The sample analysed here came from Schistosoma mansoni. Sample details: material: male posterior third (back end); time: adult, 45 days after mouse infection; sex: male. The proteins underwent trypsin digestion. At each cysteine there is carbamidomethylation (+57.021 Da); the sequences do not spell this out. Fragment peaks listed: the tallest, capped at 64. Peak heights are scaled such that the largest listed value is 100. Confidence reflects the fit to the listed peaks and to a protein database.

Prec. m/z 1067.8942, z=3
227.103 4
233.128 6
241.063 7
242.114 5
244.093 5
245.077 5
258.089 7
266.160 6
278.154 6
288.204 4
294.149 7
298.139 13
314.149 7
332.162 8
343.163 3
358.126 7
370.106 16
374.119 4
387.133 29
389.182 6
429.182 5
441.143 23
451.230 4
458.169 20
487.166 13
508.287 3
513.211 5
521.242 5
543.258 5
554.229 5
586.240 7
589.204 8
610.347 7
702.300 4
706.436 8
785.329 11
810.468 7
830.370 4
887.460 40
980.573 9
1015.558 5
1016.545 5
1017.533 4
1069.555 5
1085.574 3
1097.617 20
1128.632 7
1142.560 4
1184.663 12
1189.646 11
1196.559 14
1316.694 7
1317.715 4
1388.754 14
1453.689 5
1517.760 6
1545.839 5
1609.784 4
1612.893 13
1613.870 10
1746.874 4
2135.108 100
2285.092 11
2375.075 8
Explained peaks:
887.460	y7
1015.558	y8 +K
1128.632	y9 +L
1142.560	y20^2
266.160	b2 +HK
508.287	b4 +EL
Top candidate: HKELIALLHDGETAEDLSTLKPEELLMR
How sure: low